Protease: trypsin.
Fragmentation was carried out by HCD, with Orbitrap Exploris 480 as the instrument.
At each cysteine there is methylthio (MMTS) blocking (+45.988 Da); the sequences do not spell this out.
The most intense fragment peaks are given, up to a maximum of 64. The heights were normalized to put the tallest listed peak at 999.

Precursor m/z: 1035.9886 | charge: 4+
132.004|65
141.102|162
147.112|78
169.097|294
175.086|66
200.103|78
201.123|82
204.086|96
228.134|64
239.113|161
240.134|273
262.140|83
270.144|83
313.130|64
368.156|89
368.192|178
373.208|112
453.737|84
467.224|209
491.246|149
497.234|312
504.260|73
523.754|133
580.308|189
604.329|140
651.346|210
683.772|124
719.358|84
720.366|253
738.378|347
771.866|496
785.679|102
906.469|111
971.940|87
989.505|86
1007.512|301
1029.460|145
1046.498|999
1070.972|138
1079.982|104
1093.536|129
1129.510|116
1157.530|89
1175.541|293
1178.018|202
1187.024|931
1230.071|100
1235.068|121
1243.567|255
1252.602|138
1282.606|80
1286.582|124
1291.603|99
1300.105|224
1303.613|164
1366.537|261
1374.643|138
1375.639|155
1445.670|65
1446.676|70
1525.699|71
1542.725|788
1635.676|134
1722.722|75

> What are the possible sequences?
HTEVIASPATPAEQHDEEDTVDILPAAQEPTEDLTQDK, 99%

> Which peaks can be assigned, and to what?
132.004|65 unknown
141.102|162 PA-CO internal
147.112|78 y1
169.097|294 PA internal
175.086|66 unknown
200.103|78 AQ internal
201.123|82 TV internal
204.086|96 unknown
228.134|64 unknown
239.113|161 b2
240.134|273 PAA internal
262.140|83 y2
270.144|83 PAT internal
313.130|64 unknown
368.156|89 b3
368.192|178 PAAQ internal
373.208|112 unknown
453.737|84 b9++
467.224|209 b4
491.246|149 y4
497.234|312 PAAQE internal
504.260|73 b10++
523.754|133 y9++
580.308|189 b5
604.329|140 y5
651.346|210 b6
683.772|124 unknown
719.358|84 y6
720.366|253 b7-H2O
738.378|347 b7
771.866|496 y14++
785.679|102 unknown
906.469|111 b9
971.940|87 b18++
989.505|86 b10-H2O
1007.512|301 b10
1029.460|145 b19++
1046.498|999 y9
1070.972|138 b20-H2O++
1079.982|104 b20++
1093.536|129 unknown
1129.510|116 b21++
1157.530|89 y10-H2O
1175.541|293 y10
1178.018|202 b22-H2O++
1187.024|931 b22++
1230.071|100 unknown
1235.068|121 unknown
1243.567|255 b23++
1252.602|138 unknown
1282.606|80 unknown
1286.582|124 y23++
1291.603|99 b24-NH3++
1300.105|224 b24++
1303.613|164 unknown
1366.537|261 unknown
1374.643|138 y12
1375.639|155 b26-NH3++
1445.670|65 y13
1446.676|70 y13 isotope
1525.699|71 y14-NH3
1542.725|788 y14
1635.676|134 unknown
1722.722|75 unknown